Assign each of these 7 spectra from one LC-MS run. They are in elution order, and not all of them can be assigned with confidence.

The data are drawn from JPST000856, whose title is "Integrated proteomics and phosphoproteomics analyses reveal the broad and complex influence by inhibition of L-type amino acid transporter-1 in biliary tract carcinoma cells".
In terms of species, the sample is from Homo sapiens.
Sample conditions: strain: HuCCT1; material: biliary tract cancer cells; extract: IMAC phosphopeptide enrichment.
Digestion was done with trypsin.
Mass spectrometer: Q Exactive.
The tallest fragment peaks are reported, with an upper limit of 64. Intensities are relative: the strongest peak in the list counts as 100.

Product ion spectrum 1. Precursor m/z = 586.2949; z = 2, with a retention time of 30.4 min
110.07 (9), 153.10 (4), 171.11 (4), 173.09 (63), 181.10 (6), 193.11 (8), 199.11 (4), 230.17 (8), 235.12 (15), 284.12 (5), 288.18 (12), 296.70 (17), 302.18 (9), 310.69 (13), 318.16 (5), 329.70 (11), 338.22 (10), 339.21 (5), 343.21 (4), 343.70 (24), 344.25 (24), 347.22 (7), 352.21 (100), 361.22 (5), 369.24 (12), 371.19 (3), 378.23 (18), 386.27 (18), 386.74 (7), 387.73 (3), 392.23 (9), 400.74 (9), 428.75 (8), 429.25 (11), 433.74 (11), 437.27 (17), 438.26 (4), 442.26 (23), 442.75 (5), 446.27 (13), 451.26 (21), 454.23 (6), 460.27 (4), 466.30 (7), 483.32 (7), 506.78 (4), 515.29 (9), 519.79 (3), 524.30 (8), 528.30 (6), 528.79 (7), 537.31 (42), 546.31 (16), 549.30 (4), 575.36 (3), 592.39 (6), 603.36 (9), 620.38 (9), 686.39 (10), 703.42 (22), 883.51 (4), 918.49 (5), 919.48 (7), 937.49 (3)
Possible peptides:
#1 [TMT6plex]-RPHT[Phospho]PTPG [0.99]
Protein match: Transformer-2 protein homolog beta (TRA2B, P62995)
Order taken from the database: P5-T6, P7-G8
Assignments:
m/z 352.21: b4-H3PO4++
m/z 173.09: y2
m/z 537.31: precursor-H3PO4++
m/z 703.42: b4-H3PO4
m/z 451.26: b6-H3PO4++
m/z 386.27: b1
m/z 235.12: PH internal
m/z 603.36: b3-NH3
m/z 400.74: b5-H3PO4++
m/z 110.07: immonium H
m/z 620.38: b3
m/z 230.17: intact tag
m/z 466.30: b2-NH3
m/z 483.32: b2
m/z 181.10: PT-H2O internal
m/z 592.39: a3
m/z 454.23: y5-H3PO4
m/z 171.11: PT-CO internal
m/z 199.11: PT internal
m/z 371.19: y4

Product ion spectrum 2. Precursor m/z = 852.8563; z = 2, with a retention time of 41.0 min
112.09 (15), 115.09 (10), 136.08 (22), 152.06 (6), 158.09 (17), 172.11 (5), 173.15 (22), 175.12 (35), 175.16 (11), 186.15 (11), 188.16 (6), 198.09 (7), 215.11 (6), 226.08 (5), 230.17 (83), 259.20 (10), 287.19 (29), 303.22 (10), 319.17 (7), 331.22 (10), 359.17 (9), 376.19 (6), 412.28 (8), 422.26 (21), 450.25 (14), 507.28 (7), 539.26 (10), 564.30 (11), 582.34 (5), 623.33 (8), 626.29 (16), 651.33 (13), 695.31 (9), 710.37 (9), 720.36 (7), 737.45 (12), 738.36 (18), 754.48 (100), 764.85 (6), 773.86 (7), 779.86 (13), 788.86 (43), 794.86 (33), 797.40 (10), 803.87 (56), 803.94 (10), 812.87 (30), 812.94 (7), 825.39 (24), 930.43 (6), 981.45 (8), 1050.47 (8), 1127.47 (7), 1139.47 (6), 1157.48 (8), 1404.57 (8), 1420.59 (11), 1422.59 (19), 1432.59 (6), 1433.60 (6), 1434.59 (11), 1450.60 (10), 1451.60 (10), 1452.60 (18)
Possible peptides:
#1 [TMT6plex]-GYGGSSSSS[Phospho]SYGSGR [0.90]
#2 [TMT6plex]-GYGGSSSS[Phospho]SSYGSGR [0.05]
The site of the modification is ambiguous.
Order taken from the database: S8-S9, S13-G14
Assignments, taking the likeliest candidate:
m/z 230.17: intact tag
m/z 803.87: precursor-H3PO4++
m/z 175.12: y1
m/z 287.19: b1
m/z 825.39: b7
m/z 136.08: immonium Y
m/z 422.26: a2
m/z 738.36: b6
m/z 158.09: y1-NH3
m/z 626.29: y6
m/z 112.09: immonium R-NH3
m/z 450.25: b2
m/z 651.33: b5
m/z 564.30: b4
m/z 797.40: a7
m/z 539.26: y5
m/z 259.20: a1
m/z 710.37: a6
m/z 359.17: y4-NH3
m/z 695.31: y7-H3PO4
m/z 1157.48: y13-H3PO4
m/z 623.33: a5
m/z 981.45: b9-H3PO4
m/z 319.17: y3
m/z 507.28: b3
m/z 720.36: b6-H2O
m/z 215.11: y2-NH3
m/z 376.19: y4

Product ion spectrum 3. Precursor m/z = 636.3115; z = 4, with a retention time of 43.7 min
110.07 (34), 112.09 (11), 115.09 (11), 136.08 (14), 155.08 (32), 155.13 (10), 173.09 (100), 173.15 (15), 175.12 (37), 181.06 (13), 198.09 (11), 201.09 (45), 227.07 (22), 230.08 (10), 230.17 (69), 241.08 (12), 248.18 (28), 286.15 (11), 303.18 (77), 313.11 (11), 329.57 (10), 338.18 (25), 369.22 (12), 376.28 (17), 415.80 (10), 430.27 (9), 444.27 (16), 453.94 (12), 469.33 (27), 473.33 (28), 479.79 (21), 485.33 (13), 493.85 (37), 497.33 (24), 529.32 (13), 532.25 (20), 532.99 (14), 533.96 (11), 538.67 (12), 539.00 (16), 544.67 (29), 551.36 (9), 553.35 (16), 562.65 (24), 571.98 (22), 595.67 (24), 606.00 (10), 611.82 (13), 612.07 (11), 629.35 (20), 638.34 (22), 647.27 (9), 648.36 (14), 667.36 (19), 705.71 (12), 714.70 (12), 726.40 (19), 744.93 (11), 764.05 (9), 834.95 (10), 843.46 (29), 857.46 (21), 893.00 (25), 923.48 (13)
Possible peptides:
#1 [TMT6plex]-K[TMT6plex]GNEAVAS[Phospho]RDLSEN[Deamidated]NDQR [0.75]
Assignments:
m/z 303.18: y2
m/z 230.17: intact tag
m/z 175.12: y1
m/z 479.79: b5++
m/z 532.25: y4
m/z 444.27: b4++
m/z 611.82: precursor-H3PO4++++
m/z 529.32: b6++
m/z 286.15: y2-NH3
m/z 112.09: immonium R-NH3
m/z 612.07: precursor-H3PO4++++ isotope
m/z 647.27: y5

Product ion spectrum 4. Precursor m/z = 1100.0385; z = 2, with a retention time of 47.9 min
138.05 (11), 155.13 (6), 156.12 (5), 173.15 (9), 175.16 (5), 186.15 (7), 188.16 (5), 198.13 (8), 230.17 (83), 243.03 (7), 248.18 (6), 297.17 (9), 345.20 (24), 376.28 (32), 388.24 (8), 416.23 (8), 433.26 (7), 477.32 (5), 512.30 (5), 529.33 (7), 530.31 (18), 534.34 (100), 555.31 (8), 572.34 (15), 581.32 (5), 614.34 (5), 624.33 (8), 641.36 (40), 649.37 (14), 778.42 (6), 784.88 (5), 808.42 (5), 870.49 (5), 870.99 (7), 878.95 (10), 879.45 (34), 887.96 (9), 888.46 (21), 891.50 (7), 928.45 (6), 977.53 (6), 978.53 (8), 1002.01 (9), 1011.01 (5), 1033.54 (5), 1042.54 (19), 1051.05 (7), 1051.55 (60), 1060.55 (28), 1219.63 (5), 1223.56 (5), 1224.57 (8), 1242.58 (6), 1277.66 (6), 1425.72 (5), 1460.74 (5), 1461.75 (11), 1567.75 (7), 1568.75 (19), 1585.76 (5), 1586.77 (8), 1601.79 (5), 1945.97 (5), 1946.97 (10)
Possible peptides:
#1 [TMT6plex]-DARS[Phospho]PSGPSGSLEN[Deamidated]GTK[TMT6plex] [0.90]
Protein match: Tripartite motif-containing protein 29 (TRIM29, Q14134)
Order taken from the database: P5-G7, P8-G10
Assignments:
m/z 534.34: y3
m/z 230.17: intact tag
m/z 641.36: b4-H3PO4
m/z 376.28: y1
m/z 345.20: b1
m/z 572.34: b3
m/z 649.37: y4
m/z 878.95: y16-H3PO4++
m/z 978.53: y7
m/z 555.31: b3-NH3
m/z 388.24: a2
m/z 416.23: b2
m/z 1051.05: precursor-H3PO4++
m/z 1567.75: b14-H3PO4
m/z 891.50: y6
m/z 778.42: y5
m/z 1460.74: y13
m/z 477.32: y2
m/z 1219.63: y10

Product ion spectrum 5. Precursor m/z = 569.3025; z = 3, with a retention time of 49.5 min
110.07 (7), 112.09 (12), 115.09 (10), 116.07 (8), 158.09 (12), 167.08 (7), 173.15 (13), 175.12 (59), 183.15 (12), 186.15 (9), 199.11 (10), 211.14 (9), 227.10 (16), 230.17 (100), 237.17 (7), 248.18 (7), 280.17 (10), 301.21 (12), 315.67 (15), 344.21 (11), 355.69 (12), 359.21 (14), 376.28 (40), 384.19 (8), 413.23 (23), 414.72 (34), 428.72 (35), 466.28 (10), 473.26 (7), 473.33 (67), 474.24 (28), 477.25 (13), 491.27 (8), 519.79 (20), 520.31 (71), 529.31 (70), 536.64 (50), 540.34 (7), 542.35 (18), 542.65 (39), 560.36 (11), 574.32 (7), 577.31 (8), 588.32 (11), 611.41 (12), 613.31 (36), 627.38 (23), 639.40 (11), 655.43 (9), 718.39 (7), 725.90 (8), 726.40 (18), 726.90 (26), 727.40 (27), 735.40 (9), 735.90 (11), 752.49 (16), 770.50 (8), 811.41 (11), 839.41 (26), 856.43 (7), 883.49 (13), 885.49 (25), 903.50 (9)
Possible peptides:
#1 [TMT6plex]-EDRPEPLS[Phospho]PK[TMT6plex] [0.99]
Protein match: Opioid growth factor receptor (OGFR, Q9NZT2)
Order taken from the database: P4-E5, L7-S8
Assignments:
m/z 230.17: intact tag
m/z 473.33: y2
m/z 536.64: precursor-H3PO4+++
m/z 376.28: y1
m/z 613.31: b3-NH3
m/z 428.72: b5++
m/z 474.24: b2
m/z 839.41: b5-NH3
m/z 542.35: y3-H3PO4
m/z 752.49: y5-H3PO4
m/z 315.67: b3++
m/z 359.21: b1
m/z 477.25: b6++
m/z 355.69: b4-NH3++
m/z 112.09: immonium R-NH3
m/z 655.43: y4-H3PO4
m/z 735.40: y4-H2O
m/z 237.17: y2++
m/z 856.43: b5

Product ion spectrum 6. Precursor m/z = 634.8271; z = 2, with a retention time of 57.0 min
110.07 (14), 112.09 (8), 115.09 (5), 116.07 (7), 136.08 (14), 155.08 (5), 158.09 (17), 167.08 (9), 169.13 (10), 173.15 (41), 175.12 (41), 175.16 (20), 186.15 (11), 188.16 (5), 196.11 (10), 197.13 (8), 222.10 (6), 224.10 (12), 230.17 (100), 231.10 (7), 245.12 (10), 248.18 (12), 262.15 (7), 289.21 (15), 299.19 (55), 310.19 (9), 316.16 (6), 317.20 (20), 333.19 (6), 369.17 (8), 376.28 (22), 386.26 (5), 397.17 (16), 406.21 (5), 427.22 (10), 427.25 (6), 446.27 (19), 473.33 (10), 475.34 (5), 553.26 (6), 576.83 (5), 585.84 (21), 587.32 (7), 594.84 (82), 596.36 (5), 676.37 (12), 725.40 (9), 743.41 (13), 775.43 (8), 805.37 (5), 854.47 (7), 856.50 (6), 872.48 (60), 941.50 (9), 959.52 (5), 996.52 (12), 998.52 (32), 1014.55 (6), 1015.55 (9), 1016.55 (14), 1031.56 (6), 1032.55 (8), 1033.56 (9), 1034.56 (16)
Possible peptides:
#1 [TMT6plex]-S[Phospho]PVTELASR [0.99]
Protein match: Serine/arginine repetitive matrix protein 2 (SRRM2, Q9UQ35)
Order taken from the database: V3-E5
Assignments:
m/z 230.17: intact tag
m/z 872.48: y8
m/z 175.12: y1
m/z 585.84: precursor-H3PO4++
m/z 446.27: y4
m/z 158.09: y1-NH3
m/z 397.17: b1
m/z 245.12: y2-NH3
m/z 427.22: PVTE internal
m/z 725.40: b5-H3PO4
m/z 775.43: y7
m/z 112.09: immonium R-NH3
m/z 369.17: a1
m/z 854.47: y8-H2O
m/z 262.15: y2
m/z 333.19: y3
m/z 316.16: y3-NH3
m/z 596.36: b4-H3PO4
m/z 805.37: b5-H2O

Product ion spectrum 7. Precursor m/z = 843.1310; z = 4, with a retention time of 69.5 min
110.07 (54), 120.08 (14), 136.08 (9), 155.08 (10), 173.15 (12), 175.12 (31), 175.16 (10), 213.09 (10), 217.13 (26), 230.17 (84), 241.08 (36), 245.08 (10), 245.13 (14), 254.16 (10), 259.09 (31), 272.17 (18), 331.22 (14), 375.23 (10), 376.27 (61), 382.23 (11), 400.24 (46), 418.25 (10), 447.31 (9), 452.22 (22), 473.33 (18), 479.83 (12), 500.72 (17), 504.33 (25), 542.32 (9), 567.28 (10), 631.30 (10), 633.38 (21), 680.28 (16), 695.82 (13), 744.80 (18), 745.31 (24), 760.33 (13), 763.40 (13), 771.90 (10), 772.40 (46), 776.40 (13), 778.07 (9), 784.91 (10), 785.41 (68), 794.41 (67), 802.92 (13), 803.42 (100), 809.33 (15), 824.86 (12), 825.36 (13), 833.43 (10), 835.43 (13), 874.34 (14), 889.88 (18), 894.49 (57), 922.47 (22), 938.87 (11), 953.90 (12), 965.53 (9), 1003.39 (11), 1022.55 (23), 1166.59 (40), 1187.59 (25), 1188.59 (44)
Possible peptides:
#1 [TMT6plex]-RSSTS[Phospho]GDTEEEEEEEVVPFSSDEQK[TMT6plex] picked at isotope +1 [0.40]
#2 [TMT6plex]-RSS[Phospho]TSGDTEEEEEEEVVPFSSDEQK[TMT6plex] picked at isotope +1 [0.20]
#3 [TMT6plex]-RSST[Phospho]SGDTEEEEEEEVVPFSSDEQK[TMT6plex] picked at isotope +1 [0.20]
#4 [TMT6plex]-RS[Phospho]STSGDTEEEEEEEVVPFSSDEQK[TMT6plex] picked at isotope +1 [0.15]
The site of the modification is ambiguous.
Protein match: Zinc finger protein 185 (ZNF185, O15231)
Assignments, taking the likeliest candidate:
m/z 230.17: intact tag
m/z 376.27: y1
m/z 1166.59: y8
m/z 504.33: y2
m/z 745.31: b11++ isotope
m/z 922.47: y6
m/z 633.38: y3
m/z 744.80: b11++
m/z 500.72: b7++
m/z 680.28: b10++
m/z 809.33: b12++
m/z 120.08: immonium F
m/z 825.36: b13-H3PO4++ isotope
m/z 835.43: y5
m/z 695.82: b11-H3PO4++
m/z 760.33: b12-H3PO4++
m/z 953.90: b15-H3PO4++
m/z 824.86: b13-H3PO4++
m/z 631.30: b10-H3PO4++
m/z 542.32: b3-H2O